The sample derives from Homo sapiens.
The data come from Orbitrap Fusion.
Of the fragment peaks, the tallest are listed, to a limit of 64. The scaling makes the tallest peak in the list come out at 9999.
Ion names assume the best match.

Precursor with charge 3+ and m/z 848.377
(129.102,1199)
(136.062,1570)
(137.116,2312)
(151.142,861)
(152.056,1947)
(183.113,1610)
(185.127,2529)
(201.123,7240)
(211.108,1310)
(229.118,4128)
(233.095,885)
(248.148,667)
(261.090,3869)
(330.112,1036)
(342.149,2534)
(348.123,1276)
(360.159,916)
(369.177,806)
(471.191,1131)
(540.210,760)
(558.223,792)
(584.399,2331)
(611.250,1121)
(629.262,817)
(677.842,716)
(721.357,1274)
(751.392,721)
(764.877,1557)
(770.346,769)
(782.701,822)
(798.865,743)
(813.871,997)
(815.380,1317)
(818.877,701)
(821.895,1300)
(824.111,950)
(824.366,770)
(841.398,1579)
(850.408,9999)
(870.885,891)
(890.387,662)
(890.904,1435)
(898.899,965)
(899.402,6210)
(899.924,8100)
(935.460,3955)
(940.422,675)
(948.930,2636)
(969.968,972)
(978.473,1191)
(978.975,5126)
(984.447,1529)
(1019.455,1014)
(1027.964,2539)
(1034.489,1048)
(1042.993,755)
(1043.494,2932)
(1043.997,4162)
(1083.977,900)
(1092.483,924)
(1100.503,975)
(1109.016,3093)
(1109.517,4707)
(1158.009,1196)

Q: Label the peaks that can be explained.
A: 185.127 = y1; 584.399 = y4; 751.392 = y5; 770.346 = y13 2+; 813.871 = y14 2+; 870.885 = y15 2+; 899.402 = y16 2+; 948.930 = y17 2+; 984.447 = y18 2+; 1027.964 = y19 2+; 1092.483 = y20 2+; 1158.009 = y21 2+; 229.118 = b2; 360.159 = b3; 677.842 = y12-H3PO4 2+; 721.357 = y13-H3PO4 2+; 764.877 = y14-H3PO4 2+; 821.895 = y15-H3PO4 2+; 850.408 = y16-H3PO4 2+; 890.387 = y16-H2O 2+; 940.422 = y17-NH3 2+; 935.460 = y18-H3PO4 2+; 978.975 = y19-H3PO4 2+; 1019.455 = y19-NH3 2+; 1043.494 = y20-H3PO4 2+; 1083.977 = y20-NH3 2+; 1109.016 = y21-H3PO4 2+; 211.108 = b2-H2O; 342.149 = b3-H2O; 471.191 = b4-H2O; 558.223 = b5-H2O; 629.262 = b6-H2O; 201.123 = a2; 233.095 = internal ME-CO; 261.090 = internal ME; 330.112 = internal MES-H2O; 348.123 = internal MES; 1043.997 = y20-H3PO4 2+ 13C; 1109.517 = y21-H3PO4 2+ 13C

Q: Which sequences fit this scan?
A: EVMESAVGNSSGSGQNEES[+79.9663]PR[+10.0083]K[+8.0142]R[+10.0083]
Conf.: probable, 90%
Other contenders: EVMESAVGNSSGS[+79.9663]GQNEESPR[+10.0083]K[+8.0142]R[+10.0083] (unlikely, 5%)
The doubt is over which residue is modified.

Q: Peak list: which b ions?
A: b2 and b3.

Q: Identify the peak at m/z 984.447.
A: Ion: y18 2+. m/z: 984.447. Corresponds to the last 18 residues (AVGNSSGSGQNEESPRKR), charge 2+.